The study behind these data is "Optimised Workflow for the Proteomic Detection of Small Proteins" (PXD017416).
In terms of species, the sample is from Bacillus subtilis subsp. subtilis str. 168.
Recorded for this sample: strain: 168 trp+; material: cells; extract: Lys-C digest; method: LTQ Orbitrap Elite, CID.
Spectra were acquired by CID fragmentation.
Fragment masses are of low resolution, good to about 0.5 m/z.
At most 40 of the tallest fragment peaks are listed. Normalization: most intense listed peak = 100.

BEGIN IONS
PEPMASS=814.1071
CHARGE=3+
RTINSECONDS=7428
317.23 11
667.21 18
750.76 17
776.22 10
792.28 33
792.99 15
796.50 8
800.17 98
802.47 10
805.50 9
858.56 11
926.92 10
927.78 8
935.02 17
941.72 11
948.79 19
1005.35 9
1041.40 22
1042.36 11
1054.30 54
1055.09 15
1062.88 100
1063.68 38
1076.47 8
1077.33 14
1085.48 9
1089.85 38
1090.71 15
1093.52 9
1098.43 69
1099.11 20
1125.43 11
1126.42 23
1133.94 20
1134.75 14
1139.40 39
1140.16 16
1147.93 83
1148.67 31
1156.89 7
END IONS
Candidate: [Carbamyl]-LVGEMREPFLQRPLGELDAVK
Posterior probability: 0.35
Precursor neutral mass: 2439.299 Da
Identified fragments: y3 (317.23) | y17(3+) (667.21) | b12(2+) (750.76) | y14(2+) (792.28) | b7 (858.56) | y16(2+) (935.02) | y9 (941.72) | b16(2+) (948.79) | b17(2+) (1005.35) | b18(2+) (1062.88) | b9-NH3 (1085.48) | y19(2+) (1093.52) | b19(2+) (1098.43) | b20(2+) (1147.93)